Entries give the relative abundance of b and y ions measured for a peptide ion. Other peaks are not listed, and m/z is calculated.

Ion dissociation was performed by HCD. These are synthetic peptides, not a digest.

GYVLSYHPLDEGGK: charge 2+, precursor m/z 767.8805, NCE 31
[
147.1128|30 "y_1+"
204.1343|10 "y_2+"
221.0921|47 "b_2+"
261.1557|19 "y_3+"
320.1605|57 "b_3+"
390.1983|22 "y_4+"
426.7141|10 "y_8++"
433.2445|5 "b_4+"
505.2253|10 "y_5+"
508.2458|5 "y_9++"
520.2766|8 "b_5+"
551.7618|12 "y_10++"
608.3038|24 "y_11++"
618.3093|5 "y_6+"
657.8381|13 "y_12++"
715.3621|100 "y_7+"
820.3988|12 "b_7+"
852.4210|31 "y_8+"
1015.4843|17 "y_9+"
1102.5164|48 "y_10+"
1145.5626|8 "b_10+"
1215.6005|25 "y_11+"
1388.6481|6 "b_13+"
]

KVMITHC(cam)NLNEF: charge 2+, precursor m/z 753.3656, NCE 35
[
166.0863|76 "y_1+"
228.1707|43 "b_2+"
295.1288|10 "y_2+"
355.7045|10 "b_6++"
359.2112|29 "b_3+"
409.1718|10 "y_3+"
435.7198|24 "b_7++"
472.2952|24 "b_4+"
492.7413|100 "b_8++"
549.2833|38 "b_9++"
573.3429|14 "b_5+"
606.3048|33 "b_10++"
670.8261|10 "b_11++"
710.4018|38 "b_6+"
933.3883|14 "y_7+"
984.4753|52 "b_8+"
1034.4360|10 "y_8+"
1097.5594|19 "b_9+"
1211.6024|14 "b_10+"
1278.5605|10 "y_10+"
]

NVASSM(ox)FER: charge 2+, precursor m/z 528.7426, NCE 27
[
175.1190|3 "y_1+"
214.1186|35 "b_2+"
285.1557|10 "b_3+"
372.1878|2 "b_4+"
386.6683|2 "y_6++"
422.1869|3 "y_7++"
451.2299|2 "y_3+"
598.2654|3 "y_4+"
685.2974|8 "y_5+"
772.3294|35 "y_6+"
843.3665|100 "y_7+"
]

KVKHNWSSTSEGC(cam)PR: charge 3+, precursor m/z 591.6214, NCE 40
[
175.1190|17 "y_1+"
228.1707|7 "b_2+"
272.1717|22 "y_2+"
356.2656|5 "b_3+"
397.2270|11 "b_6++"
432.2024|6 "y_3+"
440.7430|9 "b_7++"
489.2238|100 "y_4+"
493.3245|4 "b_4+"
607.3674|9 "b_5+"
618.2664|50 "y_5+"
705.2985|98 "y_6+"
709.2993|6 "y_12++"
806.3461|50 "y_7+"
893.3782|61 "y_8+"
980.4102|57 "y_9+"
1166.4895|9 "y_10+"
1280.5325|5 "y_11+"
]

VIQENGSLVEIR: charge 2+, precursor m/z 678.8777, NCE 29
[
213.1598|41 "b_2+"
341.2183|43 "b_3+"
470.2609|9 "b_4+"
572.8015|17 "y_10++"
887.4945|97 "y_8+"
1016.5371|100 "y_9+"
1144.5957|66 "y_10+"
]

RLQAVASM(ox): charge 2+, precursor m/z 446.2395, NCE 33
[
166.0532|100 "y_1+"
235.1477|3 "b_4++"
253.0853|74 "y_2+"
270.1924|4 "b_2+"
324.1224|11 "y_3+"
398.2510|13 "b_3+"
469.2881|47 "b_4+"
568.3566|72 "b_5+"
639.3937|76 "b_6+"
726.4257|33 "b_7+"
]

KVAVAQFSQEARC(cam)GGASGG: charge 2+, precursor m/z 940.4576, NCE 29
[
133.0608|4 "y_2+"
220.0928|7 "y_3+"
228.1707|20 "b_2+"
299.2078|33 "b_3+"
398.2762|48 "b_4+"
469.3133|31 "b_5+"
565.2035|11 "y_7+"
597.3719|29 "b_6+"
721.3046|31 "y_8+"
738.3748|9 "b_13++"
744.4403|26 "b_7+"
766.8856|6 "b_14++"
792.3417|59 "y_9+"
795.3963|23 "b_15++"
830.9149|50 "b_16++"
874.4308|33 "b_17++"
876.4101|20 "y_18++"
902.9416|19 "b_18++"
921.3843|33 "y_10+"
959.5309|6 "b_9+"
1049.4429|29 "y_11+"
1088.5735|19 "b_10+"
1136.4749|100 "y_12+"
1159.6106|6 "b_11+"
1283.5433|75 "y_13+"
1315.7117|5 "b_12+"
1411.6019|43 "y_14+"
1482.6390|49 "y_15+"
1581.7074|9 "y_16+"
1652.7445|6 "y_17+"
]